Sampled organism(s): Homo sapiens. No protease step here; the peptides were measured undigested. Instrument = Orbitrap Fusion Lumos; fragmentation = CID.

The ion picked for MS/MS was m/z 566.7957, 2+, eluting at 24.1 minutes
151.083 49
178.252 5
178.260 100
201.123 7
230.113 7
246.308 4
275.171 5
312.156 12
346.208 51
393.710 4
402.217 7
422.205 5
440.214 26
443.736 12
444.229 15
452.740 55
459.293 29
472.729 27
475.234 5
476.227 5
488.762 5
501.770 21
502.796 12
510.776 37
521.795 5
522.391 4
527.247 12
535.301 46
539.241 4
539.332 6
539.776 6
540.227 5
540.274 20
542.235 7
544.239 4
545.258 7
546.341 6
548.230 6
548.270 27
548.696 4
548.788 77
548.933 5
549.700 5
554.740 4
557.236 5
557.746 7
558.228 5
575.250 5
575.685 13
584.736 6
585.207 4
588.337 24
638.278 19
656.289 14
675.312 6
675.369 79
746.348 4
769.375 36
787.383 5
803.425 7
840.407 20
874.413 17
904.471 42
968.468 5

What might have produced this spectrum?
1. EVTQSEIAQK	very high, 99%

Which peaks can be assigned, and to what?
275.17 (y(2) +QK), 346.21 (y(3) +A), 459.29 (y(4) +I), 588.34 (y(5) +E), 675.37 (y(6) +S), 803.43 (y(7) +Q), 402.22 (y(7)++), 904.47 (y(8) +T), 452.74 (y(8)++), 545.26 (b(5)), 787.38 (b(7) +EI), 443.74 (y(8)-H2O++), 444.23 (y(8)-NH3++), 312.16 (b(3)-H2O), 440.21 (b(4)-H2O), 527.25 (b(5)-H2O), 656.29 (b(6)-H2O), 769.38 (b(7)-H2O), 840.41 (b(8)-H2O), 968.47 (b(9)-H2O), 201.12 (a(2)), 230.11 (int TQ)